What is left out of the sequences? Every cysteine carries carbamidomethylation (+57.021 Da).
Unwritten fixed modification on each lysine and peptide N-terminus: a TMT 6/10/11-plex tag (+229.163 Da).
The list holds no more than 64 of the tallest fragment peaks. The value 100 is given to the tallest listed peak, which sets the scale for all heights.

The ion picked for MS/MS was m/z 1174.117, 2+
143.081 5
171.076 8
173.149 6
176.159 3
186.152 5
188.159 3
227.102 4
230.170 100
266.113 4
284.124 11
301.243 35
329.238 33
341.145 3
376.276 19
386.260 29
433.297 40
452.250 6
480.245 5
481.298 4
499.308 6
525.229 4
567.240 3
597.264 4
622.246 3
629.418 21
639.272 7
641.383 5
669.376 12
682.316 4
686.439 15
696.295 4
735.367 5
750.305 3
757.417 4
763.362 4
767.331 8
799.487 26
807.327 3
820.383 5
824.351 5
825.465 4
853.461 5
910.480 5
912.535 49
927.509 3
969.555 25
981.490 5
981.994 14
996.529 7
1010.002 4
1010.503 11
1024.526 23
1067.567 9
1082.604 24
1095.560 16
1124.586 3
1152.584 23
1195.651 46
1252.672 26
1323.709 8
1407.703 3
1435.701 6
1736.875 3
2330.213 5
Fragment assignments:
m/z 230.170: whole tag
m/z 912.535: y7
m/z 1195.651: y10
m/z 433.297: y2
m/z 301.243: a1
m/z 329.238: b1
m/z 386.260: b2
m/z 1252.672: y11
m/z 799.487: y6
m/z 969.555: y8
m/z 1082.604: y9
m/z 1024.526: b9
m/z 1152.584: b11
m/z 629.418: y4
m/z 376.276: y1
m/z 1095.560: b10
m/z 686.439: y5
m/z 669.376: b5
m/z 284.124: internal GP(+15.99)P(+15.99)
m/z 1067.567: a10
m/z 1323.709: y12
m/z 171.076: internal GP(+15.99)
m/z 996.529: a9
m/z 1435.701: b14
m/z 499.308: b3
m/z 910.480: b8
m/z 853.461: b7
m/z 981.490: y19^2+
m/z 143.081: internal GP(+15.99)-CO
m/z 480.245: internal P(+15.99)P(+15.99)GPV
m/z 641.383: a5
m/z 227.102: internal P(+15.99)P(+15.99)
m/z 1010.002: y20^2+
m/z 481.298: b3-H2O
m/z 525.229: internal P(+15.99)P(+15.99)GPSG
m/z 825.465: a7
m/z 1407.703: a14
m/z 341.145: internal GP(+15.99)P(+15.99)G
m/z 1124.586: a11
m/z 567.240: internal P(+15.99)P(+15.99)GP(+15.99)P(+15.99)G
Candidate peptides:
- VGP(+15.99)P(+15.99)GPSGNAGP(+15.99)P(+15.99)GP(+15.99)P(+15.99)GPVGK (prob. 75%)

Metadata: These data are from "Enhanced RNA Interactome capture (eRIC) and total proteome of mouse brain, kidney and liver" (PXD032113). The sample was taken from Mus musculus. Proteins were cut into peptides with trypsin. Mass spectrometer used: Orbitrap Fusion Lumos.